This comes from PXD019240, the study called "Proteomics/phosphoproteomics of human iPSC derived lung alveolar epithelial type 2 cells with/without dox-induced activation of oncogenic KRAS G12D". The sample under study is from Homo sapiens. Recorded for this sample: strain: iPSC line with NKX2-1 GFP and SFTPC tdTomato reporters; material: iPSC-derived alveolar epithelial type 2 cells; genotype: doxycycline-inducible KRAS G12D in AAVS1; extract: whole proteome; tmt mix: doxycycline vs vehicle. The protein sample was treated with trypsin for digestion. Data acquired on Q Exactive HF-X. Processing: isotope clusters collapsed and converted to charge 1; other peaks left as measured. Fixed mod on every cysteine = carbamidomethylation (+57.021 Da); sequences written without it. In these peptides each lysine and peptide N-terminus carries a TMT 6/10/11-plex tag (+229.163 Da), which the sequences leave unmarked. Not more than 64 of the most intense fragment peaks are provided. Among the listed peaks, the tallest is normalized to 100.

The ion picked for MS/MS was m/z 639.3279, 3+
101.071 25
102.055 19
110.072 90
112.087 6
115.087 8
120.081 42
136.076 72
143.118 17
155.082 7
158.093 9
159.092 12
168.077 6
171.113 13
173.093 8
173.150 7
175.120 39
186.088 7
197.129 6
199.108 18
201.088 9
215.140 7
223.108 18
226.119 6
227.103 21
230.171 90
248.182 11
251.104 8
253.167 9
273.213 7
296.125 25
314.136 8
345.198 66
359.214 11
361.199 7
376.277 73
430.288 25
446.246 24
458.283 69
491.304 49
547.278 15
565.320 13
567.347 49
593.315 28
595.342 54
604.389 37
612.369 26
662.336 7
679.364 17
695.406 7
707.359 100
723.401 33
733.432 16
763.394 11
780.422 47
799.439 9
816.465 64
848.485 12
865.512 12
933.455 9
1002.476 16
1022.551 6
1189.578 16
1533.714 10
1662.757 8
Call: ESFNPESYELDK
ID confidence: secure
Chemical formula: C80[13C]8H132N16[15N]2O29
Theoretical neutral mass: 1914.9617 Da
Error: +0.1 ppm
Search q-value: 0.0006
Protein match: Selenide, water dikinase 1 (SEPHS1, P49903)
Residues: 5-16
Species: Homo sapiens
Neutral mass: 1914.962 Da
Peak annotations:
102.055 → imm(E)
120.081 → imm(F)
136.076 → imm(Y)
230.171 → intact tag
296.125 → PES-H2O internal
314.136 → PES internal
359.214 → b1
376.277 → y1
446.246 → b2
491.304 → y2
565.320 → a3
593.315 → b3
604.389 → y3
662.336 → y9^2
679.364 → a4
707.359 → b4
733.432 → y4
933.455 → b6
1002.476 → b7-H2O